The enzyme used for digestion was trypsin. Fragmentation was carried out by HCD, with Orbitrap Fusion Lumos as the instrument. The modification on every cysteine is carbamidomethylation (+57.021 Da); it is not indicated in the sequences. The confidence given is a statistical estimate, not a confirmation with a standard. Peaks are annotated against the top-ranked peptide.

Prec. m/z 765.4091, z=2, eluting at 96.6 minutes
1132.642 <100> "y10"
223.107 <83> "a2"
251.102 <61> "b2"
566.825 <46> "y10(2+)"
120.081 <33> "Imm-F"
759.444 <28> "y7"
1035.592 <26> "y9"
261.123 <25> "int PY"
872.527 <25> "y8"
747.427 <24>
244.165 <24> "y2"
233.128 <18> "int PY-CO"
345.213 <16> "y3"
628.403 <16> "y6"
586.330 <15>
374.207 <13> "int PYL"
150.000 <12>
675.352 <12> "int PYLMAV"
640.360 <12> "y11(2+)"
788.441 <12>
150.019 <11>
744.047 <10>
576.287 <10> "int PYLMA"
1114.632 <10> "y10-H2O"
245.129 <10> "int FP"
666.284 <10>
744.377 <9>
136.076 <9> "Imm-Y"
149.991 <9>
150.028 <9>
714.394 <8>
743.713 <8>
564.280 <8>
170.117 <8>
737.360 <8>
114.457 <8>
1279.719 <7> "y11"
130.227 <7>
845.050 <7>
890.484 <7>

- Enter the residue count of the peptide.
  It has 13 residues.

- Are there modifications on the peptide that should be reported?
  No reportable modification.

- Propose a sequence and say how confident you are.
  SYFPYLMAVLTPK [firm]

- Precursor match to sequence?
  Against the calculated m/z of 765.4073, the error is +2.4 ppm.

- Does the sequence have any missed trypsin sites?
  None were missed.